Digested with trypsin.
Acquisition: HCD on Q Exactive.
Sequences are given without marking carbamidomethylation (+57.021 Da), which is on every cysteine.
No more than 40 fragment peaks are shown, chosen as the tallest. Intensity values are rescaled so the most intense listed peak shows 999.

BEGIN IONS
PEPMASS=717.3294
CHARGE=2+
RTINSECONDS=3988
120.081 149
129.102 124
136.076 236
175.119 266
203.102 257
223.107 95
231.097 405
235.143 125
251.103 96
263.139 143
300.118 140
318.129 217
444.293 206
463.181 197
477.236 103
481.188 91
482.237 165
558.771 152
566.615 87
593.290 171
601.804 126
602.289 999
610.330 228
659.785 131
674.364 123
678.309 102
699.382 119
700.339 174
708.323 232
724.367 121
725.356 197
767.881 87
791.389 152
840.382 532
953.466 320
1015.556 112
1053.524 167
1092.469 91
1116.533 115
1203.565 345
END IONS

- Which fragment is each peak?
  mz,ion
175.12,y1
482.24,y4
610.33,y5
725.36,y6
840.38,y7
953.47,y8
477.24,y8 2+
1116.53,y9
558.77,y9 2+
1203.57,y10
602.29,y10 2+
231.10,b2
318.13,b3
481.19,b4
300.12,b3-H2O
463.18,b4-H2O
203.10,a2
708.32,precursor-H2O 2+
223.11,SY-CO internal
251.10,SY internal
136.08,imm. Y

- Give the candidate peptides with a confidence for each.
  {"TESYIDDKGSYR": 0.99}

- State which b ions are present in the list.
  b2, b3 and b4.